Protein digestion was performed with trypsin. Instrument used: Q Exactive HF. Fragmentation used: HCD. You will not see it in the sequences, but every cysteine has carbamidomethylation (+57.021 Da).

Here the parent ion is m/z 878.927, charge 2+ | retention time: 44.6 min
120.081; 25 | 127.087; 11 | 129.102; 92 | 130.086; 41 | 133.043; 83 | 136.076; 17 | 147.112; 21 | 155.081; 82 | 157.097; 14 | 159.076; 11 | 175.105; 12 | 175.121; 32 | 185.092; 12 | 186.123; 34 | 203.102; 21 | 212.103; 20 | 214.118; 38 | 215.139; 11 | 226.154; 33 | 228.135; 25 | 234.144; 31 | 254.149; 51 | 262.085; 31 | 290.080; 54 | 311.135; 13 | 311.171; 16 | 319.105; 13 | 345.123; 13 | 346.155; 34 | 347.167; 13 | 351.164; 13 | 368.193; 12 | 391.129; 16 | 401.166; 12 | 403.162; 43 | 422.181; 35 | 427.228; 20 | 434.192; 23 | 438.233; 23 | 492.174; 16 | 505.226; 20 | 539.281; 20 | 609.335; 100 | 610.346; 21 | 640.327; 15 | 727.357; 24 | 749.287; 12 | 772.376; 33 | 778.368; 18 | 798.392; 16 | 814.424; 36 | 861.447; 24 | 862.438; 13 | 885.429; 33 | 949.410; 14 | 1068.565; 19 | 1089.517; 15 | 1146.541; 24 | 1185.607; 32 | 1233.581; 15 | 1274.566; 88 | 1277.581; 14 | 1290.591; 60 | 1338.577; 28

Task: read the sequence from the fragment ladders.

Precursor m/z 878.927 at 2+ works out to 1755.839 Da neutral mass.

y series from the C-terminal end, starting value H2O + H+ (19.018):
y1 147.112: +128.094 = K
y2 234.144: +87.032 = S
y4 438.233: +204.089 = a gap that fits F + G (order open)
y5 539.281: +101.048 = T
y6 640.327: +101.046 = T
y7 727.357: +87.030 = S
y8 798.392: +71.035 = A
y9 885.429: +87.037 = S
y11 1089.517: +204.088 = a gap that fits F + G (order open)
y12 1146.541: +57.024 = G
y13 1233.581: +87.040 = S
y14 1290.591: +57.010 = G
Subtracting the last y ion from MH+: 466.26 = an open gap

b ions, from the N-terminus, starting at a proton (1.007):
b2 214.118: +213.111 = a gap that fits G + R, or N + V (order open)
b3 311.171: +97.053 = P
b4 368.193: +57.022 = G

Given the precursor mass, the b ion at 368.193 and the y ion at 1290.591 break bonds that are 99.07 apart: V

Putting the steps together: [213.111]PGVGSG[204.088]SASTT[204.089]SK. This is not a full sequence.

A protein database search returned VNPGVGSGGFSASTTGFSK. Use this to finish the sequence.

The gap of 213.111 is VN, calculated 213.111.
The gap of 204.088 is GF, calculated 204.090.
The gap of 204.089 is GF, calculated 204.090.
Peptide mass: 1755.843 Da (calculated).

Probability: 99%
Identified fragments: y1+ (147.112) | y2+ (234.144) | y4+ (438.233) | y5+ (539.281) | y6+ (640.327) | y7+ (727.357) | y8+ (798.392) | y9+ (885.429) | y11+ (1089.517) | y12+ (1146.541) | y13+ (1233.581) | y14+ (1290.591) | y17++ (772.376) | b2+ (214.118) | b3+ (311.171) | b4+ (368.193) | y1-H2O+ (129.102) | y1-NH3+ (130.086) | b4-NH3+ (351.164) | a2+ (186.123) | internal-PGV (254.149) | F immonium (120.081)